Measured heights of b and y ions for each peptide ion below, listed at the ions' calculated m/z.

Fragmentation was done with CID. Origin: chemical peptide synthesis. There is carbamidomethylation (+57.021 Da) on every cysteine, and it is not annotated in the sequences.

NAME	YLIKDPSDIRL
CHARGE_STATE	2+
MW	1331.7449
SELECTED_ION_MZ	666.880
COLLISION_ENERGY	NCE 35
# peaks
- 277.1547[200] (b2)
- 288.2030[160] (y2)
- 390.2387[60] (b3)
- 401.2871[999] (y3)
- 472.2640[90] (y8 2+)
- 516.3140[20] (y4)
- 518.3337[80] (b4)
- 528.8060[170] (y9 2+)
- 585.3481[40] (y10 2+)
- 601.3324[80] (b10 2+)
- 603.3461[40] (y5)
- 633.3607[490] (b5)
- 700.3988[869] (y6)
- 815.4258[350] (y7)
- 817.4454[10] (b7)
- 932.4724[629] (b8)
- 943.5208[170] (y8)
- 1056.6047[80] (y9)

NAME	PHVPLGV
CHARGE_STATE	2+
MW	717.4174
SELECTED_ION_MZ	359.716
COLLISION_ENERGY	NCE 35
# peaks
- 118.0863[150] (y1)
- 175.1077[529] (y2)
- 235.1190[370] (b2)
- 272.6657[10] (b5 2+)
- 288.1918[60] (y3)
- 301.1765[100] (b6 2+)
- 334.1874[350] (b3)
- 385.2445[609] (y4)
- 431.2401[30] (b4)
- 484.3130[80] (y5)
- 544.3242[999] (b5)
- 601.3456[699] (b6)

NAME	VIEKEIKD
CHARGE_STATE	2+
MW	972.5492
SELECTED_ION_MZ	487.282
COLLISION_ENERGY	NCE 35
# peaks
- 213.1598[350] (b2)
- 262.1397[130] (y2)
- 342.2024[80] (b3)
- 375.2238[300] (y3)
- 381.2056[80] (y6 2+)
- 420.7631[210] (b7 2+)
- 437.7477[420] (y7 2+)
- 470.2973[160] (b4)
- 504.2664[60] (y4)
- 599.3399[320] (b5)
- 632.3614[220] (y5)
- 712.4240[370] (b6)
- 761.4039[999] (y6)
- 840.5189[30] (b7)
- 874.4880[80] (y7)

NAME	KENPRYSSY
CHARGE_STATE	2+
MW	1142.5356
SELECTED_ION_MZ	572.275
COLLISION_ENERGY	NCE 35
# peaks
- 182.0812[54] (y1)
- 258.1448[71] (b2)
- 269.1132[107] (y2)
- 338.1585[36] (y5 2+)
- 356.1452[36] (y3)
- 372.1878[71] (b3)
- 386.6848[18] (y6 2+)
- 438.2221[71] (b7 2+)
- 481.7382[303] (b8 2+)
- 519.2086[89] (y4)
- 625.3416[71] (b5)
- 675.3097[36] (y5)
- 772.3624[714] (y6)
- 788.4050[36] (b6)
- 875.4370[54] (b7)
- 886.4053[999] (y7)
- 1015.4479[963] (y8)

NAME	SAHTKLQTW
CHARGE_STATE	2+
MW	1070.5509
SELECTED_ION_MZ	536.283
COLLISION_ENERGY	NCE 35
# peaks
- 159.0764[10] (b2)
- 205.0972[70] (y1)
- 296.1353[90] (b3)
- 306.1448[190] (y2)
- 338.1949[20] (y5 2+)
- 383.7140[10] (b7 2+)
- 397.1830[60] (b4)
- 434.2034[180] (y3)
- 457.2481[999] (y7 2+)
- 492.7667[40] (y8 2+)
- 525.2780[40] (b5)
- 638.3621[40] (b6)
- 675.3824[80] (y5)
- 766.4206[180] (b7)
- 776.4301[240] (y6)
- 867.4683[70] (b8)
- 913.4890[20] (y7)